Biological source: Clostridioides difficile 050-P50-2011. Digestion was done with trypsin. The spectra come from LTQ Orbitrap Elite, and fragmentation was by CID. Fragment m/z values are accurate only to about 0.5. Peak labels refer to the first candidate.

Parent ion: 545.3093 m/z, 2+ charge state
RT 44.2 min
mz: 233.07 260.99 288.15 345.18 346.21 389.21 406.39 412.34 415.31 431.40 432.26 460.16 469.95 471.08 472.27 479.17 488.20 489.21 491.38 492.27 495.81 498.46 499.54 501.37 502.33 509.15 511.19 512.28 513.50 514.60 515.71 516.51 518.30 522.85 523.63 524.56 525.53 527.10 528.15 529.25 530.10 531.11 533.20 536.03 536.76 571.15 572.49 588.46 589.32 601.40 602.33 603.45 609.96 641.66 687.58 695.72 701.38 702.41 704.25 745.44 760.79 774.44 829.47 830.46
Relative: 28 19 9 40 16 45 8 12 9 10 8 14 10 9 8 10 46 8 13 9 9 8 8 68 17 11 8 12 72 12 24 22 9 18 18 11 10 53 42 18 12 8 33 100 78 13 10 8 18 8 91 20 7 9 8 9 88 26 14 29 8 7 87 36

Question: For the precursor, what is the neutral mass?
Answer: In daltons, 1088.604, from (m/z − 1.00728) × 2.

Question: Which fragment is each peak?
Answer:
288.15  y2 +LR
345.18  y3 +G
501.37  y5 +GV
602.33  y6 +T
701.38  y7 +V
829.47  y8 +Q
415.31  y8 2+
260.99  b2 +M[Oxidation]L
389.21  b3 +Q
488.20  b4 +V
589.32  b5 +T
745.44  b7 +GV
406.39  y8-H2O 2+
233.07  a2
460.16  a4
774.44  a8
536.03  precursor-H2O 2+
489.21  b4 isotope
502.33  y5 isotope
603.45  y6 isotope
702.41  y7 isotope
830.46  y8 isotope

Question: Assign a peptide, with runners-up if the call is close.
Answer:
  M[Oxidation]LQVTGVGLR (0.99)

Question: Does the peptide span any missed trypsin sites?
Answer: Zero.

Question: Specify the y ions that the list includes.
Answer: y2, y3, y5, y6, y7 and y8.